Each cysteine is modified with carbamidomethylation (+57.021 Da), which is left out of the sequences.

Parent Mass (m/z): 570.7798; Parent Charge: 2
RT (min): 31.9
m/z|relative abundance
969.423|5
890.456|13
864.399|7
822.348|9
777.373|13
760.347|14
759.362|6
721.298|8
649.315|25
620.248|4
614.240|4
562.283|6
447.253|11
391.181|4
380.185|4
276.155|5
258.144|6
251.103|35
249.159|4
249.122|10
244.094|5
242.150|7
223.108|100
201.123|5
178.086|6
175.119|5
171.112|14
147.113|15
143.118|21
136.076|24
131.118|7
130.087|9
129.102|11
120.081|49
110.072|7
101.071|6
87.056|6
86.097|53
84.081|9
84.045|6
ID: SYLQSDSNVK [99%]
PTMs: none
Formula: C48H77N13O19
Monoisotopic mass: 1139.5459 Da
Precursor mass error: -0.7 ppm
Precursor neutral mass: 1139.545 Da
Residues whose order the peaks leave open: S1-Y2, S7-V9
Peak assignments:
147.113,y1
447.253,y4
562.283,y5
649.315,y6
777.373,y7
890.456,y8
251.103,b2
129.102,y1-H2O
130.087,y1-NH3
759.362,y7-H2O
760.347,y7-NH3
380.185,y7-H2O++
223.108,a2
242.150,int. LQ
84.045,imm Q-NH3
84.081,imm K-NH3
86.097,imm L/I
87.056,imm N
101.071,imm Q
136.076,imm Y

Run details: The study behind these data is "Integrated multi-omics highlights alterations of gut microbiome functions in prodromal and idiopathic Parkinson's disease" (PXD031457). Multi-omics study (metagenomics, metatranscriptomics, metabolomics and metaproteomics) of fecal microbiomes from people with Parkinson's disease, people with idiopathic REM sleep behaviour disorder (a prodrome of Parkinson's disease) and healthy controls. These runs are label-free metaproteomics of stool samples, aimed at functional differences of the gut microbiome between the groups. Enzyme: trypsin. Mass spectrometer used: Q Exactive HF.